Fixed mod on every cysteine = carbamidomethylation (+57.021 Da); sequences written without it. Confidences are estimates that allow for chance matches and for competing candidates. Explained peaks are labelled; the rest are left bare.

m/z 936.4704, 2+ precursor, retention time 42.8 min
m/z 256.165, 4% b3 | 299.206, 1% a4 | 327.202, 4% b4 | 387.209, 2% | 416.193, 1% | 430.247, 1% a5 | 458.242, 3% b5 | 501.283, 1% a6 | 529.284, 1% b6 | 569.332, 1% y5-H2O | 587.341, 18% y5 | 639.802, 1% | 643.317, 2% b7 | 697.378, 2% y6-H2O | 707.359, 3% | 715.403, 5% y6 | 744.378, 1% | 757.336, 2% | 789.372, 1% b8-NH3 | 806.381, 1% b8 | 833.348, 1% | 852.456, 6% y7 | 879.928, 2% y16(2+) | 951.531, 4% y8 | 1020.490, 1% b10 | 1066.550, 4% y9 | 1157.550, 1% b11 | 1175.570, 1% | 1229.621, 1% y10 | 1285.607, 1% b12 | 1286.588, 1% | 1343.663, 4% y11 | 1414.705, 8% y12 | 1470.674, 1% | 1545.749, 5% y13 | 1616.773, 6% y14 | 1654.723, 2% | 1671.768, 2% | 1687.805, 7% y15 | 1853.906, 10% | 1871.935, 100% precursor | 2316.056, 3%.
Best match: LAAAMANYDVHQPEITK (prob. 99%)
Molecular formula: C82H130N22O26S
Calculated mass: 1870.9247 Da
Precursor error: +0.8 ppm
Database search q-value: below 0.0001

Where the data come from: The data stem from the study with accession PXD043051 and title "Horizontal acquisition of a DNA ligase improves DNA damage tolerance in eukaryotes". Material from Adineta vaga was analysed. The sample: material: whole animal soluble protein extract. Peptides were produced with trypsin as the protease. The mass spectrometer used for acquisition was timsTOF Pro.